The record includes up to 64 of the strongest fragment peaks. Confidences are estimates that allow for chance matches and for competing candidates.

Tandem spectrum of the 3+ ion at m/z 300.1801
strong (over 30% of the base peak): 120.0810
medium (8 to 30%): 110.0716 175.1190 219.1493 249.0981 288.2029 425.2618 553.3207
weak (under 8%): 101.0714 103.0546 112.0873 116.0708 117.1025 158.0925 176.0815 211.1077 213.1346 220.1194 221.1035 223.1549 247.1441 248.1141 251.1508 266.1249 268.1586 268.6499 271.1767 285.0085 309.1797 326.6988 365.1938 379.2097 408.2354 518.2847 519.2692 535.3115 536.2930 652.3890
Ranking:
#1 VFVQHIR | 0.99
PTMs: none
Molecular formula: C42H67N13O9
Theoretical neutral mass: 897.5185 Da
Source protein: Alpha-2u globulin (Mup4l4, F7EMS3)
Residues: 59-65
Organism: Rattus norvegicus
Neutral mass: 897.518 Da
Residues whose order the peaks leave open: V1-F2
Fragment annotation:
175.12: y1
288.20: y2
425.26: y3
213.13: y3++
553.32: y4
652.39: y5
326.70: y5++
247.14: b2
158.09: y1-NH3
271.18: y2-NH3
408.24: y3-NH3
535.31: y4-H2O
536.29: y4-NH3
268.65: y4-NH3++
219.15: a2
223.15: internal-HI-CO
251.15: internal-HI
266.12: internal-QH
365.19: internal-VQH
379.21: internal-QHI
101.07: imm. Q
110.07: imm. H
112.09: imm. R-NH3
120.08: imm. F

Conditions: The biological material was derived from Rattus norvegicus. Sample details: method: nanoLC-MS/MS, data-dependent acquisition, label-free. The enzyme used for digestion was trypsin.